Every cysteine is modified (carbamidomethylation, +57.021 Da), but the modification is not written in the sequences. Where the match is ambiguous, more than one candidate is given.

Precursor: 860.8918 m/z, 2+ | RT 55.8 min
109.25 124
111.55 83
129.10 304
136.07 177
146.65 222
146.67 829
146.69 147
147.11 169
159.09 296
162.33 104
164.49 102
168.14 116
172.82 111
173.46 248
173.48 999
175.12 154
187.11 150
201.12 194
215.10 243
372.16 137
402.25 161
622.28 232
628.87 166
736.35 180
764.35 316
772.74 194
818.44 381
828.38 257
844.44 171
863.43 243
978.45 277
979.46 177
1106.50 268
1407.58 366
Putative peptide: VDVDDAQDVAASCDIK 0.99
Modifications: only the fixed ones
Chemical formula: C69H113N19O30S
Theoretical neutral mass: 1719.7621 Da
Mass error: +4.0 ppm
Intensity explained: 31%
Cleavages seen: 8 of 15
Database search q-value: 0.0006
Protein's organism: Labeo rohita
Observed mass: 1719.769 Da
Residues the ladder does not order: V1-D2, D4-A6, S12-I15
What each peak is: {"y1+": 147.11, "y5+": 622.28, "y7+": 764.35, "y8+": 863.43, "y9+": 978.45, "y10+": 1106.50, "y13+": 1407.58, "b2+": 215.10, "y1-H2O+": 129.10, "a2+": 187.11}

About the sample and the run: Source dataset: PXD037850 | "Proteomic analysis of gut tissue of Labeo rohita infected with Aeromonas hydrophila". Taxonomy: Labeo rohita. Conditions of this sample: material: intestine tissue; treatment: vehicle (PBS injection); time: 48 hours post infection. The enzyme used for digestion was trypsin. The peptide ions were fragmented by HCD; the mass spectrometer was Orbitrap Fusion.